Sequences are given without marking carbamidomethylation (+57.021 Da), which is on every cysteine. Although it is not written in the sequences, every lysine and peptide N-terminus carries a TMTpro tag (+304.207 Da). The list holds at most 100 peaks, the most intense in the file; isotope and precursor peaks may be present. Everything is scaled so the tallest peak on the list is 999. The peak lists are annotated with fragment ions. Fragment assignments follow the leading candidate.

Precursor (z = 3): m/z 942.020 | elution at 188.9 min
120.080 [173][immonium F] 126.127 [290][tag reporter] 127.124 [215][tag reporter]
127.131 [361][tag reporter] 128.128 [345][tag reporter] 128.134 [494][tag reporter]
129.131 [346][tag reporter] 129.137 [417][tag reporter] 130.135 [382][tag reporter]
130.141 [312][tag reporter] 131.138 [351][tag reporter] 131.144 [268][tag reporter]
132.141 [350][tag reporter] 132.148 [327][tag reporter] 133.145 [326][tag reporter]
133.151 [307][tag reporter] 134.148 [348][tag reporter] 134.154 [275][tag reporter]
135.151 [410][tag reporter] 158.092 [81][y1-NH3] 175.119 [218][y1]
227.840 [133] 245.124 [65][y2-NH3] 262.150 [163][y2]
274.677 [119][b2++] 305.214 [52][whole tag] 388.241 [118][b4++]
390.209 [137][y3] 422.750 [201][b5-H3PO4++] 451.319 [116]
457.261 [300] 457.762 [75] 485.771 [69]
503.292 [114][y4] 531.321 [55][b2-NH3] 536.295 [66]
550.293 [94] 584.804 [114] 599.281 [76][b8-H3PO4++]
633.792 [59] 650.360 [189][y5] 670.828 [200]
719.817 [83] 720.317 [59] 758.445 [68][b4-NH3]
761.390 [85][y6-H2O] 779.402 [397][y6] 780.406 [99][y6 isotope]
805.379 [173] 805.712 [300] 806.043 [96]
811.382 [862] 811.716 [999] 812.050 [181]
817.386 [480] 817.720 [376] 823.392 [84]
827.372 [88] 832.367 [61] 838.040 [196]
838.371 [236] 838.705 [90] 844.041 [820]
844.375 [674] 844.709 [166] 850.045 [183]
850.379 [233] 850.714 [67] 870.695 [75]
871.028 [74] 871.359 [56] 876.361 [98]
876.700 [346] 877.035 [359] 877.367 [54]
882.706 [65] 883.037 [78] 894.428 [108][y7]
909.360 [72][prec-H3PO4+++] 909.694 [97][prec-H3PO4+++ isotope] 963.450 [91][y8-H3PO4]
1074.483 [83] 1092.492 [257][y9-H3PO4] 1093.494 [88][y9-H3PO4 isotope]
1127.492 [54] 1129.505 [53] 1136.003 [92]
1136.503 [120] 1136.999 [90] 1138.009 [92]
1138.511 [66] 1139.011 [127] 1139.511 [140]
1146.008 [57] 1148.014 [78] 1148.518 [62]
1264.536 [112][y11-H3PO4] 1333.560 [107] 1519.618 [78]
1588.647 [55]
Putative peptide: SRINS[Phospho]S[Phospho]GES[Phospho]GDES[Phospho]DEFLQSR (secure, 98%)
Taxon: Homo sapiens; Precursor neutral mass: 2823.038 Da; Residues the ladder does not order: S1-R2, I3-N4, S5-S13

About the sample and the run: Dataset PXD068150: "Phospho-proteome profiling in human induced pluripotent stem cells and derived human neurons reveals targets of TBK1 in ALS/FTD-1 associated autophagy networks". The biological source of the sample is Homo sapiens. Recorded for this sample: method: TMTpro 18-plex, Orbitrap HCD MS2. Protease: trypsin. The peptide ions were fragmented by HCD.